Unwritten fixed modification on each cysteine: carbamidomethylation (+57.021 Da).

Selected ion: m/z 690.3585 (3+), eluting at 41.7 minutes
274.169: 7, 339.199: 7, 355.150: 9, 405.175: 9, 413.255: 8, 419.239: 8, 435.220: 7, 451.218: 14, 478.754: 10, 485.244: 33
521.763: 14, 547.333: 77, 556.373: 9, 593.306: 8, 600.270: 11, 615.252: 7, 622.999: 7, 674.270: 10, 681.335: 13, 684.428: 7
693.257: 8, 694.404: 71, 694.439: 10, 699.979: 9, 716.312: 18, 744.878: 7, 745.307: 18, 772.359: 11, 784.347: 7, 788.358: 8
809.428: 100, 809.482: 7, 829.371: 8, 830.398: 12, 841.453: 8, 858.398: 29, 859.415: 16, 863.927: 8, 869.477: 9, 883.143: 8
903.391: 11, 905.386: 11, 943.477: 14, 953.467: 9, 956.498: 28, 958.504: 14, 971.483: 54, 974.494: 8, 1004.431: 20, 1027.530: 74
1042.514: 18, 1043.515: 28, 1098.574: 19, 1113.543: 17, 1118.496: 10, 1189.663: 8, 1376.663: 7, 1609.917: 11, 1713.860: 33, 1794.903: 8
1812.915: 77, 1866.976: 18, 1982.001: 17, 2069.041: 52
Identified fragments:
y4	547.333
y4++	274.169
y5	694.404
y6	809.428
y7	956.498
y7++	478.754
y8	1027.530
y9	1098.574
y15++	869.477
y16	1866.976
y16+++	622.999
y17	1982.001
b6	674.270
b7	745.307
b8	858.398
b9	971.483
b10	1042.514
b10++	521.763
b11	1113.543
y5-NH3++	339.199
b9-H2O	953.467
a8	830.398
a9	943.477
precursor	2069.041
int(AAFD)	405.175
Candidate: SDEEGRALLAAFDFPFRK
Conf.: 90%
Also possible: none in contention
Modified residues: none
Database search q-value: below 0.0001
Source protein: Large ribosomal subunit protein uL5 (rplE, P62401)
Location: 162-179
Residues whose order the peaks leave open: E4-R6, P15-K18

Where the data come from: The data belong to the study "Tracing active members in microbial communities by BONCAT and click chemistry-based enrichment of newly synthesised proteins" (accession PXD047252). Species listed for the study: Saccharomyces cerevisiae and Escherichia coli str. K-12 substr. W3110. Recorded for this sample: extract: newly synthesised protein eluate (amino acid-blocked streptavidin beads). Digestion: trypsin. Measured on Bruker Daltonics timsTOF series.